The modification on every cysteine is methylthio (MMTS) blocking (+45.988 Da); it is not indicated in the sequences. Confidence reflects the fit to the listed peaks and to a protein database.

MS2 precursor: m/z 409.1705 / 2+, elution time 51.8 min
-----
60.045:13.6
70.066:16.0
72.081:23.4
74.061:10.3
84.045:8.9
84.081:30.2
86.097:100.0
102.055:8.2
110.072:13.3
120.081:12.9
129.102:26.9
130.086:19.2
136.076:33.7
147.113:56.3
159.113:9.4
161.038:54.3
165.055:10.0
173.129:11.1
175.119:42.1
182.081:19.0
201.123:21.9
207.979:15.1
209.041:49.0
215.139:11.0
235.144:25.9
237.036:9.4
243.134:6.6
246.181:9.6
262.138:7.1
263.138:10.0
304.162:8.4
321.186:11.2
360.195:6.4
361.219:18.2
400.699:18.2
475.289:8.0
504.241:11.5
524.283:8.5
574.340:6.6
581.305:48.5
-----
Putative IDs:
* SCGYSVR, 99%
Molecular formula: C32H52N10O11S2
Monoisotopic mass: 816.3258 Da
Precursor mass error: +0.7 ppm
Bonds covered: 4 of 6
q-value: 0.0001
Protein's organism: Mus musculus
Precursor neutral mass: 816.326 Da
Residues the ladder does not order: S1-C2, S5-V6
Matched peaks: 60.045 (a1), 72.081 (imm(V)), 136.076 (imm(Y)), 175.119 (y1), 209.041 (a2), 237.036 (b2), 361.219 (y3), 524.283 (y4), 581.305 (y5)

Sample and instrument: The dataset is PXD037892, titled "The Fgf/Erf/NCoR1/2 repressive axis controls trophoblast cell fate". The sample is from Mus musculus. Cleaved with trypsin. Peptides were fragmented with HCD.